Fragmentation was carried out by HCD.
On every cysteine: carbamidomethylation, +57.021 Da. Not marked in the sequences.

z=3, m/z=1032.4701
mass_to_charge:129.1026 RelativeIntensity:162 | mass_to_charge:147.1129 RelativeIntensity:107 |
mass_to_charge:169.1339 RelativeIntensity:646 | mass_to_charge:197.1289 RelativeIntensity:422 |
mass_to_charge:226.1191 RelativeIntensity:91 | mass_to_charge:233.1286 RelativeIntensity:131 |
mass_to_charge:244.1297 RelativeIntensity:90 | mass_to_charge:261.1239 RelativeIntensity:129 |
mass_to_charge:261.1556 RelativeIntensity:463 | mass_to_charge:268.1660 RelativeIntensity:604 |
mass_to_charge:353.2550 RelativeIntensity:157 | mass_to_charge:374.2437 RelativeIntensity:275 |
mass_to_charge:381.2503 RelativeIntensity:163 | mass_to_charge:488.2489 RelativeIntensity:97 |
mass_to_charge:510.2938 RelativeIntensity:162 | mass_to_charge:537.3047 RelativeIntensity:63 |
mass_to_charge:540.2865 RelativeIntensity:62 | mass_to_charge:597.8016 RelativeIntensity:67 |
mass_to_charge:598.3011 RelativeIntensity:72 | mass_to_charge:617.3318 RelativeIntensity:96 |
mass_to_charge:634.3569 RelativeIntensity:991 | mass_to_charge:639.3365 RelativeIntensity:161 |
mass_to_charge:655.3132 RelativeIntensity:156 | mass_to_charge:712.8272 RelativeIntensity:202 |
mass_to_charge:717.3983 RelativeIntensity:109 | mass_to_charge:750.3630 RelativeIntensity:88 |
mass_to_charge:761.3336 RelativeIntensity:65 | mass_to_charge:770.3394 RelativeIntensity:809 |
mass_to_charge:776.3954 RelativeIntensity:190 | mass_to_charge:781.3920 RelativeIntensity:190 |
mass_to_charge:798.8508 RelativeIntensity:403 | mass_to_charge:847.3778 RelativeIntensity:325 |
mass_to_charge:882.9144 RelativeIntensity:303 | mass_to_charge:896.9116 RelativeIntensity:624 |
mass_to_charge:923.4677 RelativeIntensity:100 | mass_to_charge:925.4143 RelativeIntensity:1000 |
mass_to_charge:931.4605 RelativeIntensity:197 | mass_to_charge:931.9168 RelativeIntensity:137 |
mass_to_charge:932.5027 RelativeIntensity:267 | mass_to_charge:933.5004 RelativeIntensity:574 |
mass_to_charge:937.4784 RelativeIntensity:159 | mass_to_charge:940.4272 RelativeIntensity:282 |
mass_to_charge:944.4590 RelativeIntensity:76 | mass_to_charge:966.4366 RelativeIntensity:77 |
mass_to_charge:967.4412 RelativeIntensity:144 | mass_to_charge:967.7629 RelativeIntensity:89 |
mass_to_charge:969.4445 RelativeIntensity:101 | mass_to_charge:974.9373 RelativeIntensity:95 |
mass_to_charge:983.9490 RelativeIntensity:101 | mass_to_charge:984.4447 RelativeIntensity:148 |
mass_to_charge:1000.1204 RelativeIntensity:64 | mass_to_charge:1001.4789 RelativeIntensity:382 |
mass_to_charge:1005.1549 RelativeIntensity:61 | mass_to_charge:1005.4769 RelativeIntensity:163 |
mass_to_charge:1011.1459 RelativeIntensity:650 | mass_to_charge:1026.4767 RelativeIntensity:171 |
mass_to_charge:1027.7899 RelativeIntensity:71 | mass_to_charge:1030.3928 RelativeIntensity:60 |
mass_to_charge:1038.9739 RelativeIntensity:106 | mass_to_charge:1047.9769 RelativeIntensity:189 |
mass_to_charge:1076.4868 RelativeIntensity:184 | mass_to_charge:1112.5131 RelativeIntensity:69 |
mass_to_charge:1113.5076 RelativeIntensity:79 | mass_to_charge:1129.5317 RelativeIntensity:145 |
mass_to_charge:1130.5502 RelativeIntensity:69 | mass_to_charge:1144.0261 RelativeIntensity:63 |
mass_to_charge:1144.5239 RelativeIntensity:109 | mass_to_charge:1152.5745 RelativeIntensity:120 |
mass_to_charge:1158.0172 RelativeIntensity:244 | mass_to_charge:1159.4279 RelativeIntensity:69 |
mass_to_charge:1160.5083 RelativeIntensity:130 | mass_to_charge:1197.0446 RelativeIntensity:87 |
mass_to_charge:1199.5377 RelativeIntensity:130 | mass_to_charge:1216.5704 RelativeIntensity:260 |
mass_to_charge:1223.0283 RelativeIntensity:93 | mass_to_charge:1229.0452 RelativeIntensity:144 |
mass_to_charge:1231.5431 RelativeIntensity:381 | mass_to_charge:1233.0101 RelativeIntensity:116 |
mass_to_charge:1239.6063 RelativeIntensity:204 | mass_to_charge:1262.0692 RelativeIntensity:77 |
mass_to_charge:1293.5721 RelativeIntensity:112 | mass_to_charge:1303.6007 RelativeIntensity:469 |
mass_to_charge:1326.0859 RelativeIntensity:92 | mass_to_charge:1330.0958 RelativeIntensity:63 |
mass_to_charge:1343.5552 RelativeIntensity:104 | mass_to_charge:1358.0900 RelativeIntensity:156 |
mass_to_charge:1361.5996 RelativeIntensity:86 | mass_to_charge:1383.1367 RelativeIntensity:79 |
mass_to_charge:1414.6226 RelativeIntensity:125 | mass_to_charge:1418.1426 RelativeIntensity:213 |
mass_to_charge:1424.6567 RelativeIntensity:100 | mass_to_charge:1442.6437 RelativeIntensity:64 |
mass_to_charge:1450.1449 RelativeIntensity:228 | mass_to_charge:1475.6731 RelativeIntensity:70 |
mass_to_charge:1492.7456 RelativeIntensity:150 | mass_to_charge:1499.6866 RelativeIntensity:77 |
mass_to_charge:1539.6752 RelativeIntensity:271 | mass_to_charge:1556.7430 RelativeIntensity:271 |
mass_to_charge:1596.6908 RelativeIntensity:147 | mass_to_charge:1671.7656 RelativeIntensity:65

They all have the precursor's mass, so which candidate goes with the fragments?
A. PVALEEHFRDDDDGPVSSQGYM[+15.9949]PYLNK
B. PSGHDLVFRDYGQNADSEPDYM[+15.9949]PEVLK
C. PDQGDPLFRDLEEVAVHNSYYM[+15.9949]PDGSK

The answer is A, PVALEEHFRDDDDGPVSSQGYM[+15.9949]PYLNK.

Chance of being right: 99%
Assignments: {"129.1026": "y(1)-H2O", "147.1129": "y(1)", "169.1339": "a(2)", "197.1289": "b(2)", "233.1286": "int PY-CO", "244.1297": "y(2)-NH3", "261.1239": "int PY", "261.1556": "y(2)", "268.1660": "b(3)", "353.2550": "a(4)", "374.2437": "y(3)", "381.2503": "b(4)", "488.2489": "int PYLN", "510.2938": "b(5)", "537.3047": "y(4)", "540.2865": "b(9)++", "597.8016": "b(10)++", "598.3011": "b(10)++ iso1", "617.3318": "y(5)-NH3", "634.3569": "y(5)", "639.3365": "b(6)", "655.3132": "b(11)++", "712.8272": "b(12)++", "717.3983": "y(6)-CH4SO", "750.3630": "y(13)++", "761.3336": "b(13)-H2O++", "770.3394": "b(13)++", "776.3954": "b(7)", "781.3920": "y(6)", "798.8508": "b(14)++", "847.3778": "b(15)++", "896.9116": "b(16)++", "923.4677": "b(8)", "931.9168": "b(17)-NH3++", "937.4784": "y(8)-CH4SO", "940.4272": "b(17)++", "944.4590": "y(7)", "974.9373": "b(18)-H2O++", "983.9490": "b(18)++", "984.4447": "y(8)-NH3", "1000.1204": "y(26)+++", "1001.4789": "y(8)", "1011.1459": "prec-CH4SO+++", "1026.4767": "prec-H2O+++", "1038.9739": "b(19)-H2O++", "1047.9769": "b(19)++", "1076.4868": "b(20)++", "1112.5131": "y(9)-NH3", "1113.5076": "y(9)-NH3 iso1", "1129.5317": "y(9)", "1152.5745": "y(10)-CH4SO", "1158.0172": "b(21)++", "1160.5083": "y(20)++", "1197.0446": "y(21)-CH4SO++", "1199.5377": "y(10)-NH3", "1216.5704": "y(10)", "1223.0283": "b(22)-NH3++", "1229.0452": "y(21)++", "1231.5431": "b(22)++", "1239.6063": "y(11)-CH4SO", "1293.5721": "y(22)++", "1303.6007": "y(11)", "1326.0859": "y(23)-CH4SO++", "1358.0900": "y(23)++", "1361.5996": "b(24)++", "1414.6226": "y(24)++", "1418.1426": "b(25)++", "1424.6567": "b(12)", "1450.1449": "y(25)++", "1492.7456": "y(14)-CH4SO", "1499.6866": "y(26)++", "1539.6752": "b(13)", "1556.7430": "y(14)", "1596.6908": "b(14)", "1671.7656": "y(15)"}